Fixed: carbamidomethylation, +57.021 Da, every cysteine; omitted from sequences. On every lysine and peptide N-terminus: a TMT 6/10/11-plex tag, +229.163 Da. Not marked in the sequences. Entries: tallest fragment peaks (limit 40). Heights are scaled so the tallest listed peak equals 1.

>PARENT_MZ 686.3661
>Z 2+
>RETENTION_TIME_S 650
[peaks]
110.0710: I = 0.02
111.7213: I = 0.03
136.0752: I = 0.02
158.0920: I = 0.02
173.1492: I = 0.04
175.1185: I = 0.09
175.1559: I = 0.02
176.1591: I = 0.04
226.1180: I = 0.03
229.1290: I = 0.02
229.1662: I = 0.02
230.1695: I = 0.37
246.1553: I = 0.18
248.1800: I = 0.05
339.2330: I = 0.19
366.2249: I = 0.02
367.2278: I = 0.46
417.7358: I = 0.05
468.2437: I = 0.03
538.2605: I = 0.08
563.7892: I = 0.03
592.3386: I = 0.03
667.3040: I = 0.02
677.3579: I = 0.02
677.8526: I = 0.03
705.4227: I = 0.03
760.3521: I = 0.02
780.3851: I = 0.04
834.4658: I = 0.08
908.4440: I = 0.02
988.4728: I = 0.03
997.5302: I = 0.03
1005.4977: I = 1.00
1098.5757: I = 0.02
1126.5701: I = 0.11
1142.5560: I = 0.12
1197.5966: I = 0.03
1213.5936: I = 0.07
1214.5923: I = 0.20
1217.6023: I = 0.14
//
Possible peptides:
* HPQLEYEAR 0.99
Formula: C58[13C]4H95N16[15N]O18
Mass error: +2.3 ppm
Matched intensity: 81%
Source protein: non-specific serine/threonine protein kinase (CTHT_0007940, G0RZX2)
Protein positions: 57-65
Species: Chaetomium thermophilum
Precursor neutral mass: 1370.718 Da
Peak annotations:
- H immonium, 110.0710
- Y immonium, 136.0752
- y1-17, 158.0920
- y1, 175.1185
- internal-PQ, 226.1180
- y2-17, 229.1290
- intact tag, 230.1695
- y2, 246.1553
- a1, 339.2330
- b1, 367.2278
- b5^2+, 417.7358
- internal-PQLE, 468.2437
- y4, 538.2605
- b7^2+, 563.7892
- b3, 592.3386
- y5, 667.3040
- p-18^2+, 677.3579
- p-17^2+, 677.8526
- b4, 705.4227
- internal-PQLEYE, 760.3521
- y6, 780.3851
- b5, 834.4658
- y7, 908.4440
- y8-17, 988.4728
- b6, 997.5302
- y8, 1005.4977
- a7, 1098.5757
- b7, 1126.5701
- b8, 1197.5966

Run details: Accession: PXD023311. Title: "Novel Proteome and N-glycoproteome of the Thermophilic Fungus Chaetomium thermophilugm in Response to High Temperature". The biological material was derived from Thermochaetoides thermophila. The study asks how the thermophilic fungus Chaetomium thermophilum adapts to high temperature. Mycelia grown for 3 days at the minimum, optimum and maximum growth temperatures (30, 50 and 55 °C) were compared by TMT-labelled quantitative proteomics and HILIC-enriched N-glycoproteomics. Recorded for this sample: strain: CGMCC 3.17990; material: mycelium; medium: CCM medium; time: 3 days growth; temperature: 30, 50 and 55 °C mixed in one TMT set; fraction: 9. Enzyme used for proteolysis: trypsin. Recorded with HCD fragmentation (instrument: Q Exactive Plus).